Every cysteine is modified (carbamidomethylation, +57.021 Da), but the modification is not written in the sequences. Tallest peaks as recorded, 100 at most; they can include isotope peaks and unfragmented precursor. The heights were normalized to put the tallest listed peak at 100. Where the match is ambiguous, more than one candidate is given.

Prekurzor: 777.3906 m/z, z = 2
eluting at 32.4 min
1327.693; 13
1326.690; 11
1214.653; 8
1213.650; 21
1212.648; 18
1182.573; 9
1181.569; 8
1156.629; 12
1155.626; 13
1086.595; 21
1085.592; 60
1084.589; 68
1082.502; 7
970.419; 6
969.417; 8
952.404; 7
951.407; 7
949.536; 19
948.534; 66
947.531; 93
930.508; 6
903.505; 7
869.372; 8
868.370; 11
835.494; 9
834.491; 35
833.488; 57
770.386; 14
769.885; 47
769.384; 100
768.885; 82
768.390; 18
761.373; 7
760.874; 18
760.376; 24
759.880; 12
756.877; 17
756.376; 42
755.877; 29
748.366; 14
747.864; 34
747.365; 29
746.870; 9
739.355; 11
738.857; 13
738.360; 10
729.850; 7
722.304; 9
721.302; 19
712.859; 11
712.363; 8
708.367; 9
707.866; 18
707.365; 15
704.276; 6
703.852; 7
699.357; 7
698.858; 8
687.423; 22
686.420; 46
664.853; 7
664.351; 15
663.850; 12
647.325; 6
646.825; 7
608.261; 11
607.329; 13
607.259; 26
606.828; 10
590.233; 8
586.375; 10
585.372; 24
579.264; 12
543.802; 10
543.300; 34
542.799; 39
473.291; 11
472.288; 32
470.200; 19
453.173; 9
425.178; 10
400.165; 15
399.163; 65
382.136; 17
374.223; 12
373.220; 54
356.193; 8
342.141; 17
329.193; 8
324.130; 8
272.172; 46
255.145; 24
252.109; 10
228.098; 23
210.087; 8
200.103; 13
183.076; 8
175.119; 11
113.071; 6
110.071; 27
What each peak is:
175.119	y1 +R
272.172	y2 +P
373.220	y3 +T
472.288	y4 +V
585.372	y5 +I
686.420	y6 +T
833.488	y7 +F
947.531	y8 +N
1084.589	y9 +H
542.799	y9^2
1155.626	y10 +A
1212.648	y11 +G
606.828	y11^2
1326.690	y12 +N
663.850	y12^2
707.365	y13^2 +S
228.098	b2 +[Delta:H(2)C(2)]-NS
342.141	b3 +N
399.163	b4 +G
470.200	b5 +A
607.259	b6 +H
721.302	b7 +N
868.370	b8 +F
969.417	b9 +T
1082.502	b10 +I
1181.569	b11 +V
255.145	y2-17
356.193	y3-17
930.508	y8-17
698.858	y13-17^2
210.087	b2-18
324.130	b3-18
382.136	b4-17
453.173	b5-17
590.233	b6-17
704.276	b7-17
951.407	b9-18
113.071	a1
200.103	a2
579.264	a6
768.390	prec-18^2
768.885	prec-17^2
252.109	internal-HN
110.071	imm H
374.223	y3 13C
400.165	b4 13C
473.291	y4 13C
543.300	y9^2 13C
543.802	y9^2 13C2
586.375	y5 13C
607.329	y11^2 13C
608.261	b6 13C
664.351	y12^2 13C
664.853	y12^2 13C2
687.423	y6 13C
699.357	y13-17^2 13C
707.866	y13^2 13C
708.367	y13^2 13C2
722.304	b7 13C
769.384	prec-17^2 13C
769.885	prec-17^2 13C2
770.386	prec-17^2 13C3
834.491	y7 13C
835.494	y7 13C2
869.372	b8 13C
948.534	y8 13C
949.536	y8 13C2
952.404	b9-18 13C
970.419	b9 13C
1085.592	y9 13C
1086.595	y9 13C2
1156.629	y10 13C
1182.573	b11 13C
1213.650	y11 13C
1214.653	y11 13C2
1327.693	y12 13C
Rank 1: [Delta:H(2)C(2)]-NSNGAHNFTIVTPR
Assignment confidence: 35%
Alternative assignments: something unlisted, probability 65%
Precursor neutral mass: 1552.767 Da

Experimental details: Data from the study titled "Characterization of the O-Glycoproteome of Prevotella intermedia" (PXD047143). The sample material stems from Prevotella intermedia ATCC 25611 = DSM 20706. Experimental condition: strain: ATCC 25611. Protease for the digest: trypsin. The mass spectrometer was Orbitrap Fusion Lumos.